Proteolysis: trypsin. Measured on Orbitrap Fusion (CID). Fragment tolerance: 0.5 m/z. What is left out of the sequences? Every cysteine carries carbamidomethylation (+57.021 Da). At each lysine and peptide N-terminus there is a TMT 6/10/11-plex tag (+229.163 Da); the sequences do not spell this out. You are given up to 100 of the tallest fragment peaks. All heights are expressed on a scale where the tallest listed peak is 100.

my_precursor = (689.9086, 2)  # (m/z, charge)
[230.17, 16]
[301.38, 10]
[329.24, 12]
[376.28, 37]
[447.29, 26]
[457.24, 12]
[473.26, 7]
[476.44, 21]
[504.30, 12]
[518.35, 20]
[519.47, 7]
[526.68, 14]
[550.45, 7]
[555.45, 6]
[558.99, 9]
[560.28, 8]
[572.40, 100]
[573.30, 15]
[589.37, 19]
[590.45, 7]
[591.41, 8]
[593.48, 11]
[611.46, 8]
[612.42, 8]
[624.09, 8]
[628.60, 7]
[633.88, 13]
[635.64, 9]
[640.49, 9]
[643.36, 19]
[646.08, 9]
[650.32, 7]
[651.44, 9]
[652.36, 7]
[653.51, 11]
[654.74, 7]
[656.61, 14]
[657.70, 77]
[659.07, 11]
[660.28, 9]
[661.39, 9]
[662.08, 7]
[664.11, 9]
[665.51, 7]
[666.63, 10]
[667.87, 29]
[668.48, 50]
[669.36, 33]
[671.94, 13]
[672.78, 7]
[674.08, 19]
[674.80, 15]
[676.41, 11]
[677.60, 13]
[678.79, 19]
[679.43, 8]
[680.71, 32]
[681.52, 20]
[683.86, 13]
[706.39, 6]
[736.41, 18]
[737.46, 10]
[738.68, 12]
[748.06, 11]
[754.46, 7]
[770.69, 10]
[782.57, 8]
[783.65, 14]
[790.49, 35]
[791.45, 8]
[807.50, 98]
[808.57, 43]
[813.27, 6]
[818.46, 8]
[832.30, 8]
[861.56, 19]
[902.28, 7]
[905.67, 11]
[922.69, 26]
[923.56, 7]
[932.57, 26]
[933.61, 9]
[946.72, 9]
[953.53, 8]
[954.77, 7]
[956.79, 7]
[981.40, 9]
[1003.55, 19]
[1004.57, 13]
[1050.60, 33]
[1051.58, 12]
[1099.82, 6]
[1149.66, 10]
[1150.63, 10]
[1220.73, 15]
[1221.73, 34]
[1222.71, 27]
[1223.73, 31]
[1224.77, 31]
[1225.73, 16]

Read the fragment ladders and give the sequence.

The precursor appears at m/z 689.9086 with charge 2+; its neutral mass is 1377.803 Da.

y series, reading in from the C-terminus, initial value water plus a proton (19.018):
y1 376.28: +357.26 = K(+229.16)
y2 447.29: +71.01 = A
y3 518.35: +71.06 = A
y4 589.37: +71.02 = A
y5 736.41: +147.04 = F
y6 807.50: +71.09 = A
y8 1050.60: +243.10 = a gap that could be D + Q, or E + N, or G + W, or R + S
Last y ion to MH+: 328.21 = V with the terminal +229.16

Series: b; read from: N-terminus; start: a proton (1.007):
b1 329.24: +328.23 = V with the terminal +229.16
b2 457.24: +128.00 = Q
b3 572.40: +115.16 = D
b4 643.36: +70.96 = A
b5 790.49: +147.13 = F
b6 861.56: +71.07 = A
b7 932.57: +71.01 = A
b8 1003.55: +70.98 = A
Difference between MH+ less water and the last b ion: 357.25 = K(+229.16)

The matched peptide is VQDAFAAAK, calculated mass 1377.802 Da.

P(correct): 0.99
Labelled peaks:
| m/z | ion |
|---|---|
| 572.40 | b3 |
| 807.50 | y6 |
| 808.57 | y6 13C |
| 376.28 | y1 |
| 790.49 | b5 |
| 1050.60 | y8 |
| 680.71 | precursor-H2O²⁺ |
| 447.29 | y2 |
| 932.57 | b7 |
| 518.35 | y3 |
| 1003.55 | b8 |
| 589.37 | y4 |
| 643.36 | b4 |
| 861.56 | b6 |
| 736.41 | y5 |
| 573.30 | b3 13C |
| 1004.57 | b8 13C |
| 329.24 | b1 |
| 1051.58 | y8 13C |
| 457.24 | b2 |
| 737.46 | y5 13C |
| 933.61 | b7 13C |
| 791.45 | b5 13C |
| 590.45 | y4 13C |
| 519.47 | y3 13C |
| 555.45 | b3-NH3 |